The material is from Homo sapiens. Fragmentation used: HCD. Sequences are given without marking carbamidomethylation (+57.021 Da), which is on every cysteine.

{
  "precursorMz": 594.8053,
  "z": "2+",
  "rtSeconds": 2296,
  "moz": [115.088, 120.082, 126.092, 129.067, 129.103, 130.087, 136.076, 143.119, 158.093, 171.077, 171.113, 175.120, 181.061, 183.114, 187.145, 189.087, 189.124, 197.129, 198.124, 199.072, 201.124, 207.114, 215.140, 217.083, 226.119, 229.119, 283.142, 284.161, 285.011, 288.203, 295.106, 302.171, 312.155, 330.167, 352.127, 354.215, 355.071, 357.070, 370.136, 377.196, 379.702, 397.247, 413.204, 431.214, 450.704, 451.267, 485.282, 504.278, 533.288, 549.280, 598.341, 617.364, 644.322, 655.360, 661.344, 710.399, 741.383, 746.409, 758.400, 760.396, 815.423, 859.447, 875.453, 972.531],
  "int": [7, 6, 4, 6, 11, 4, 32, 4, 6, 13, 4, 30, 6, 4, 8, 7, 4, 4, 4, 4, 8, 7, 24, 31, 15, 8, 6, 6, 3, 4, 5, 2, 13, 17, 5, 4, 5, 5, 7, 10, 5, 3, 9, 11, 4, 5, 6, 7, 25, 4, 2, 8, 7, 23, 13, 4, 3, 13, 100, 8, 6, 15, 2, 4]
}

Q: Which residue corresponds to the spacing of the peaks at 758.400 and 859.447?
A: Gap 101.047: threonine (T), residue mass 101.048.

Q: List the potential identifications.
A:
* TDITPQGVAMR (99%)

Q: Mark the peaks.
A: 175.120 (y(1)) | 377.196 (y(3)) | 533.288 (y(5)) | 661.344 (y(6)) | 758.400 (y(7)) | 379.702 (y(7)(2+)) | 859.447 (y(8)) | 972.531 (y(9)) | 217.083 (b(2)) | 330.167 (b(3)) | 431.214 (b(4)) | 158.093 (y(1)-NH3) | 644.322 (y(6)-NH3) | 199.072 (b(2)-H2O) | 312.155 (b(3)-H2O) | 413.204 (b(4)-H2O) | 189.087 (a(2)) | 302.171 (a(3)) | 143.119 (internal VA-CO) | 171.113 (internal VA) | 187.145 (internal IT-CO) | 197.129 (internal IT-H2O) | 198.124 (internal PQ-CO) | 201.124 (internal DI-CO) | 215.140 (internal IT) | 226.119 (internal PQ) | 229.119 (internal DI) | 283.142 (internal PQG)

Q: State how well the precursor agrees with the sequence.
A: m/z calculated: 594.8057. Resulting error: -0.7 ppm.

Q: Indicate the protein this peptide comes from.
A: Na(+)/H(+) exchange regulatory cofactor NHE-RF3 (PDZK1, Q5T2W1), residues 161 to 171 (not unique: other genes encoding it, 1).

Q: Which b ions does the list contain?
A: b2, b3 and b4.